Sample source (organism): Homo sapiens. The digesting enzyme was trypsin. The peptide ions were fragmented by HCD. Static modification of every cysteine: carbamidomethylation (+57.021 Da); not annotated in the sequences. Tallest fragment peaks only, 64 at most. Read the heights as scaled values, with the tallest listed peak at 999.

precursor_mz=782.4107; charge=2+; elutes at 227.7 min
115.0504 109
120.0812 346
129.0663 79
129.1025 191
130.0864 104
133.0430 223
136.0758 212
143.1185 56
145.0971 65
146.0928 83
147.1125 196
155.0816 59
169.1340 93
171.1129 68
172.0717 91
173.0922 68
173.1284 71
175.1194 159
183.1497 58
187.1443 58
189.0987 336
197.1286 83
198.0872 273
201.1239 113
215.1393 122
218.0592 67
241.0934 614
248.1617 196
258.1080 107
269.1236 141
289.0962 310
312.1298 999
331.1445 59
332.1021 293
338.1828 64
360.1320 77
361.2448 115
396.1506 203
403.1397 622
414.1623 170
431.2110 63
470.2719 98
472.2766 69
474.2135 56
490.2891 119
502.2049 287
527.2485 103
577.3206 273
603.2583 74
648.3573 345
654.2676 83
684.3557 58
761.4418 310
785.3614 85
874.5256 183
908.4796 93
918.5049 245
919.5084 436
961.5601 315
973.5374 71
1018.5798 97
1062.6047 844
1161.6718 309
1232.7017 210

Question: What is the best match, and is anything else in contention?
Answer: (carb)-AGCAVTSLLASELTK
Confidence: very high, 99%

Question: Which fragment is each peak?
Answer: 115.05 is b1 | 129.10 is y1-H2O | 130.09 is y1-NH3 | 133.04 is Imm-C(cam) | 143.12 is internal AV-CO | 147.11 is y1 | 171.11 is internal AV | 172.07 is b2 | 173.13 is internal VT-CO | 187.14 is internal LT-CO | 197.13 is internal LT-H2O | 201.12 is internal VT | 215.14 is internal LT | 218.06 is internal GC | 248.16 is y2 | 289.10 is internal GCA | 331.14 is internal CAV | 332.10 is b3 | 361.24 is y3 | 403.14 is b4 | 431.21 is internal SELT | 472.28 is y4-H2O | 474.21 is a5 | 490.29 is y4 | 502.20 is b5 | 577.32 is y5 | 603.26 is b6 | 648.36 is y6 | 761.44 is y7 | 785.36 is b8-H2O | 874.53 is y8 | 961.56 is y9 | 1062.60 is y10 | 1161.67 is y11 | 1232.70 is y12

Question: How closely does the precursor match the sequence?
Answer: Theoretical m/z 782.4060; mass error +6.0 ppm.